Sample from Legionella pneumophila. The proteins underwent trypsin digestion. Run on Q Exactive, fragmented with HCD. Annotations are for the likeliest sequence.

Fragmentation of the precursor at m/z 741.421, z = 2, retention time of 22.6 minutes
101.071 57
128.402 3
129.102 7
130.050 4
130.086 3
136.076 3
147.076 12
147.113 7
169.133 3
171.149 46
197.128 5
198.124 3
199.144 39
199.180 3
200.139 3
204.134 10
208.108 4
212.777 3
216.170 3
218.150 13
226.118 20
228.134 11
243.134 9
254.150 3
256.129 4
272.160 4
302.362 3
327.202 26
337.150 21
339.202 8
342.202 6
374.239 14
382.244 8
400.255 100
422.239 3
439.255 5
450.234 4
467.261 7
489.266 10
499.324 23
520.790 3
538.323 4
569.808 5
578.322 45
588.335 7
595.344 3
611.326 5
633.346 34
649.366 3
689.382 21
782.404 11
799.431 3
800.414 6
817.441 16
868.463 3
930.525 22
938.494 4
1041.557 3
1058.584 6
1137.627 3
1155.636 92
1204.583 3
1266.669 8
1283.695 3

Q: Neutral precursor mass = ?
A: In daltons, 1480.827, from (m/z − 1.00728) × 2.

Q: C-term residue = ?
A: Lysine (K)

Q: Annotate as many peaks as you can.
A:
* 1155.636 = y11
* 101.071 = imm(Q)
* 171.149 = a2
* 578.322 = y11++
* 199.144 = b2
* 633.346 = y12-H2O++
* 327.202 = b3
* 930.525 = y9
* 689.382 = y7
* 226.118 = int(QP)
* 817.441 = y8
* 374.239 = y4
* 218.150 = y2
* 228.134 = int(VQ)
* 489.266 = y5
* 339.202 = int(PQL)
* 1266.669 = y12-NH3
* 129.102 = y1-H2O
* 467.261 = int(QPQL)
* 147.113 = y1
* 588.335 = y6
* 1058.584 = y10
* 800.414 = y8-NH3
* 569.808 = y11-NH3++
* 1137.627 = y11-H2O
* 198.124 = int(QP-CO)
* 200.139 = y2-H2O
* 799.431 = y8-H2O
* 130.086 = y1-NH3
* 520.790 = y10-H2O++
* 1283.695 = y12
* 1041.557 = y10-NH3

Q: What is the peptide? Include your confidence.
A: VVQPQLQTVDGVAK - 0.99